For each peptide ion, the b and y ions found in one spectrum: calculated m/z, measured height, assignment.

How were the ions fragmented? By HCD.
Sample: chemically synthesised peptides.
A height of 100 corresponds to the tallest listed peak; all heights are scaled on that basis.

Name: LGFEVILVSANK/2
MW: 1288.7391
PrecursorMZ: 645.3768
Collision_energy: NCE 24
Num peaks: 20
147.1128 5 y1
171.1128 9 b2
261.1557 8 y2
318.1812 18 b3
332.1928 11 y3
419.2249 69 y4
447.2238 33 b4
518.2933 62 y5
546.2922 42 b5
560.3240 19 y10++
631.3774 74 y6
659.3763 28 b6
744.4614 100 y7
772.4603 18 b7
843.5298 56 y8
871.5287 16 b8
958.5608 2 b9
972.5724 35 y9
1119.6409 9 y10
1176.6624 18 y11

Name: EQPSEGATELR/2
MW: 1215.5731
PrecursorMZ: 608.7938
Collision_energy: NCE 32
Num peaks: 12
175.1190 4 y1
258.1085 19 b2
288.2030 10 y2
417.2456 3 y3
442.1932 2 b4
480.2433 69 y9++
518.2933 7 y4
589.3304 5 y5
646.3519 31 y6
775.3945 17 y7
862.4265 23 y8
959.4792 100 y9

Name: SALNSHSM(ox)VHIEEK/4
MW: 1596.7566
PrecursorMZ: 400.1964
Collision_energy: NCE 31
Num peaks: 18
147.1128 70 y1
159.0764 100 b2
276.1554 78 y2
328.1741 36 y5++
375.8501 8 y9+++
404.8608 26 y10+++
405.1980 43 y3
442.8751 50 y11+++
480.5698 65 y12+++
494.7420 34 y8++
504.2488 10 y13+++
518.2820 66 y4
563.2715 74 y9++
606.7875 69 y10++
655.3409 66 y5
663.8090 76 y11++
754.4094 25 y6
988.4768 59 y8

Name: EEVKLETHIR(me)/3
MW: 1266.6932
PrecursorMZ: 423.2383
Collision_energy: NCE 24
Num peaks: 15
189.1346 20 y1
220.1424 49 y3++
259.0925 17 b2
270.6663 97 y4++
302.2187 53 y2
335.1876 6 y5++
391.7296 54 y6++
439.2776 39 y3
455.7771 97 y7++
505.3113 100 y8++
540.3253 31 y4
569.8326 23 y9++
669.3679 19 y5
728.3825 4 b6
782.4519 36 y6

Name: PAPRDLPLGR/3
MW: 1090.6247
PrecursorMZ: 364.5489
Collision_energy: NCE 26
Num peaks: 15
169.0972 7 b2
175.1190 3 y1
221.6423 5 y4++
232.1404 3 y2
269.1426 11 b5++
325.6847 3 b6++
345.2245 6 y3
413.7483 1 y7++
442.2773 12 y4
462.2747 100 y8++
497.7932 60 y9++
537.2780 3 b5
555.3613 6 y5
650.3621 4 b6
670.3882 3 y6

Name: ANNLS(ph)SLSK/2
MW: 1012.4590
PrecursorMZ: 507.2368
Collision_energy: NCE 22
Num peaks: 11
147.1128 18 y1
186.0873 68 b2
234.1448 21 y2
300.1302 41 b3
347.2289 7 y3
413.2143 36 b4
414.6968 15 y7++
471.7182 26 y8++
601.2593 88 y5
714.3433 46 y6
828.3863 100 y7

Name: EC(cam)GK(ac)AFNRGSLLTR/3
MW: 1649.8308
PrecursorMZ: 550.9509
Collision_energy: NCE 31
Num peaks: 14
175.1190 5 y1
276.1666 2 y2
290.0805 4 b2
389.2507 3 y3
401.7483 5 y7++
458.7698 16 y8++
502.3347 2 y4
532.3040 42 y9++
567.8226 100 y10++
589.3668 1 y5
646.3882 7 y6
652.8753 14 y11++
681.3860 94 y12++
761.4014 7 y13++

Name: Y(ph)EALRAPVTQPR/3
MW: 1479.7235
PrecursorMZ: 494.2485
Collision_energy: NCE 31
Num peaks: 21
175.1190 4 y1
251.1426 1 y4++
272.1717 9 y2
349.2032 8 y6++
357.1545 3 b5++
373.0795 14 b2
392.6731 3 b6++
400.2303 5 y3
441.1995 3 b7++
444.1166 3 b3
462.7723 13 y8++
501.2780 38 y4
519.3143 26 y9++
554.8329 100 y10++
600.3464 13 y5
619.3542 23 y11++
697.3992 17 y6
713.3018 12 b5
768.4363 4 y7
784.3389 22 b6
980.4601 3 b8